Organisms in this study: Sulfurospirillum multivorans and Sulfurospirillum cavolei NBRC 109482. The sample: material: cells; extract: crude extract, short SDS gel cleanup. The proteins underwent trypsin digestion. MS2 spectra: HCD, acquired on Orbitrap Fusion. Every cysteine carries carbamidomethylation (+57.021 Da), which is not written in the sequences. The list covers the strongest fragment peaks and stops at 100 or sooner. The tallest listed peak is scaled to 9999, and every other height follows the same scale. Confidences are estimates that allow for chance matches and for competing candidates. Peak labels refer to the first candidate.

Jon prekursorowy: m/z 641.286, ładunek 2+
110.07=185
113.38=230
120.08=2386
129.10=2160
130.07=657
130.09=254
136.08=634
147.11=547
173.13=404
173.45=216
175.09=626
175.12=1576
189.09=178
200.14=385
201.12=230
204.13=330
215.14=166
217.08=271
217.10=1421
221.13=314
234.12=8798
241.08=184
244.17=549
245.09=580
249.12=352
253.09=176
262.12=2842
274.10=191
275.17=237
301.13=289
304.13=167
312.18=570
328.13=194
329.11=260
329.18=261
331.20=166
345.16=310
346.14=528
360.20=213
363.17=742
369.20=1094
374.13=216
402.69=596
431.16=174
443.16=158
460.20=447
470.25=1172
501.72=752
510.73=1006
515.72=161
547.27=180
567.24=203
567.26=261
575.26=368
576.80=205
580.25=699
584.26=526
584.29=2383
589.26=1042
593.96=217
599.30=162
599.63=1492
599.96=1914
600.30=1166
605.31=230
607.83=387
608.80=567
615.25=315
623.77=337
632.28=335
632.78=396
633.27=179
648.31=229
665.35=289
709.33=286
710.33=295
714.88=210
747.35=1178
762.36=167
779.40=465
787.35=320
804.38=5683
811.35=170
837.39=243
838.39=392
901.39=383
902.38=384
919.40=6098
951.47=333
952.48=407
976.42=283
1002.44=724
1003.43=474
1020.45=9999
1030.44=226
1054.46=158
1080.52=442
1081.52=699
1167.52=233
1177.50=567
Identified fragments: 175.12: y_1 +R, 312.18: y_2 +H, 369.20: y_3 +G, 470.25: y_4 +T, 584.29: y_5 +N, 747.35: y_6 +Y, 804.38: y_7 +G, 402.69: y_7 2+, 919.40: y_8 +D, 460.20: y_8 2+, 1020.45: y_9 +T, 510.73: y_9 2+, 1167.52: y_10 +F, 584.26: y_10 2+, 262.12: b_2 +NF, 363.17: b_3 +T, 567.26: y_5-NH3, 787.35: y_7-NH3, 901.39: y_8-H2O, 902.38: y_8-NH3, 1002.44: y_9-H2O, 1003.43: y_9-NH3, 501.72: y_9-H2O 2+, 575.26: y_10-H2O 2+, 245.09: b_2-NH3, 345.16: b_3-H2O, 346.14: b_3-NH3, 234.12: a_2, 632.28: precursor-H2O 2+, 632.78: precursor-NH3 2+, 189.09: int TD-CO, 217.08: int TD, 221.13: int FT-CO, 249.12: int FT, 274.10: int TDG, 110.07: H immonium, 120.08: F immonium, 136.08: Y immonium
Best candidate: NFTDGYNTGHR, secure
Explained intensity: 68%; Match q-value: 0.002; From protein: Glutamine synthetase (glnA, A0AA86E056); Location: 169-179